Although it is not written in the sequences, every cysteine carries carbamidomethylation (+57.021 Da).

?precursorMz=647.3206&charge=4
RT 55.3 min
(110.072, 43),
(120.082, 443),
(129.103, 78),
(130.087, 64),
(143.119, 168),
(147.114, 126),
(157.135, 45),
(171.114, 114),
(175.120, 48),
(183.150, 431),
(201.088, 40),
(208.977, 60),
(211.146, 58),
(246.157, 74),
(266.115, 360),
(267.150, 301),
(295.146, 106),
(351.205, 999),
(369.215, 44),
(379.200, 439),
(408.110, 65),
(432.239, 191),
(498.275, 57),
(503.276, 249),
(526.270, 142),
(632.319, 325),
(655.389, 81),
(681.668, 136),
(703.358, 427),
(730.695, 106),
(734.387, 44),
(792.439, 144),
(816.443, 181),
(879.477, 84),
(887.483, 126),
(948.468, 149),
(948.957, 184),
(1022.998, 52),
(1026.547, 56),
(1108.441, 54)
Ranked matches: {"EGPIFFGDEQHGFVFSHTFFIK": "90%"}
Formula: C126H168N28O32
Bonds covered: 8 of 21
Species: Homo sapiens
Measured neutral mass: 2585.253 Da
Residues the ladder does not order: E1-I4, G7-V14, T18-I21
Interpreted peaks: 120.082 = immonium F; 379.200 = b4-H2O; 266.115 = b3-H2O; 948.468 = y16^2+; 792.439 = y6; 526.270 = b5-H2O; 681.668 = y17^3+; 147.114 = y1; 730.695 = y18^3+; 879.477 = y7; 655.389 = y5; 129.103 = y1-H2O; 130.087 = y1-NH3; 1026.547 = y8; 110.072 = immonium H

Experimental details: The material is from Homo sapiens. Digestion was done with trypsin. Fragmentation: HCD.